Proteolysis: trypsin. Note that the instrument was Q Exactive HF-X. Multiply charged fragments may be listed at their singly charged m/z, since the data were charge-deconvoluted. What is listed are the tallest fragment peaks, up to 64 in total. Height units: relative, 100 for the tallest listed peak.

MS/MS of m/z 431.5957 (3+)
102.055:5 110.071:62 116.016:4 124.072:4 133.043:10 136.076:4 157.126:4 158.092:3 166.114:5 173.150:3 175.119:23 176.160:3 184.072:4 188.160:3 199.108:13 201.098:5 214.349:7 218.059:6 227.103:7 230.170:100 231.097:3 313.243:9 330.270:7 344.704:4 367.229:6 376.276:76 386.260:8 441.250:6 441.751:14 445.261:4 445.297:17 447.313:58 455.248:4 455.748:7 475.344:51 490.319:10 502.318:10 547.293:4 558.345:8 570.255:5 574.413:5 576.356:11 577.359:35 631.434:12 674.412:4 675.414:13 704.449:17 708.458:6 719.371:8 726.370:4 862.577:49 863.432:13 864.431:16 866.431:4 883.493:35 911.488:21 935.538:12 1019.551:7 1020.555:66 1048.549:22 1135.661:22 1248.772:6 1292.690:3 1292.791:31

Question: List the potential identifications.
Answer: SK[TMT6plex]GC[Carbamidomethyl]GVVK[TMT6plex] [0.99]

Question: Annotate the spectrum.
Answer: 230.170 is whole tag, 376.276 is y1, 475.344 is y2, 445.297 is b2, 631.434 is y4, 133.043 is imm(C(cam)), 502.318 is b3, 719.371 is b5, 574.413 is y3

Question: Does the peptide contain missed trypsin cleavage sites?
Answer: 1, namely after K2.

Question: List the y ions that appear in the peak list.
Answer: y1, y2, y3 and y4.

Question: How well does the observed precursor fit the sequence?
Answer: m/z (calc) = 431.5969; error = -2.7 ppm.